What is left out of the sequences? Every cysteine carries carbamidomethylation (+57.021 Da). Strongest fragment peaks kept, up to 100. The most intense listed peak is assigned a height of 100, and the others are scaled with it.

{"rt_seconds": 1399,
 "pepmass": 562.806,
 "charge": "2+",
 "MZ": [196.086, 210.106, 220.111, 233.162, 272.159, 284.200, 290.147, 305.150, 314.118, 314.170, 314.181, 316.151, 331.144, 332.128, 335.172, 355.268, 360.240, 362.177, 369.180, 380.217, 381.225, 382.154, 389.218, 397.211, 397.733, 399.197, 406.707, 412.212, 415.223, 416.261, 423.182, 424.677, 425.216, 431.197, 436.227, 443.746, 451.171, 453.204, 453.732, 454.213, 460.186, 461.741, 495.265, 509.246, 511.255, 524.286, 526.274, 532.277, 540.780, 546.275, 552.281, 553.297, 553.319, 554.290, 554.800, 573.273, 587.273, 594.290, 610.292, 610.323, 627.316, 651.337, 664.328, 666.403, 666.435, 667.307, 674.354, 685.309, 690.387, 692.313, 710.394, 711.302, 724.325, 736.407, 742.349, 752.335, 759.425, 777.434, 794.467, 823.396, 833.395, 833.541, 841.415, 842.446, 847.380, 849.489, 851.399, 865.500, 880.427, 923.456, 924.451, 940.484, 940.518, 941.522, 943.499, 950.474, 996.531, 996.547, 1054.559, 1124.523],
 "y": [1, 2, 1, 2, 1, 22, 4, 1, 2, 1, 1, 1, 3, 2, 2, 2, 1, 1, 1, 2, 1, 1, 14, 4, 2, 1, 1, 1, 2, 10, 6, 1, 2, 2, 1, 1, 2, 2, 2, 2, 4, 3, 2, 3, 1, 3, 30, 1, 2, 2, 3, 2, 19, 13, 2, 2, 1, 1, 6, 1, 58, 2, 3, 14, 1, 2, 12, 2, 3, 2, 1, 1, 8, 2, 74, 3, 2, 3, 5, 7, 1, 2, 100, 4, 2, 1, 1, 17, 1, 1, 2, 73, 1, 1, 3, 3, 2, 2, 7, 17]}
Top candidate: ALVVDTHVDR (prob. 0.99)
Bonds covered: 7 of 9 | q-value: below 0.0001 | Source protein: Endonuclease III (CCNA_02355, A0A0H3C8V2) | Residues: 149-158
Identified fragments:
284.200: b3
290.147: y2
314.170: y5^2+
316.151: internal VDT
389.218: y3
412.212: y7-H2O^2+
415.223: internal VVDT
461.741: y8-H2O^2+
509.246: y4-NH3
526.274: y4
554.290: precursor-NH3^2+
610.292: y5-NH3
627.316: y5
724.325: y6-H2O
736.407: b7
742.349: y6
823.396: y7-H2O
841.415: y7
923.456: y8-NH3
940.484: y8

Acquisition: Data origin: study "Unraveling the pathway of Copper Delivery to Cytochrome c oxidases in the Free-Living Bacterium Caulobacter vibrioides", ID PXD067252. Species sampled: Caulobacter vibrioides NA1000. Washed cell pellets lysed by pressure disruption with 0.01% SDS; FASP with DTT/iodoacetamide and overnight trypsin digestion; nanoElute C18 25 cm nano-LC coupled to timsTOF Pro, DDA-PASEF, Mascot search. Conditions of this sample: strain: NA1000; material: whole cells. The protease used was trypsin. Acquired on timsTOF Pro.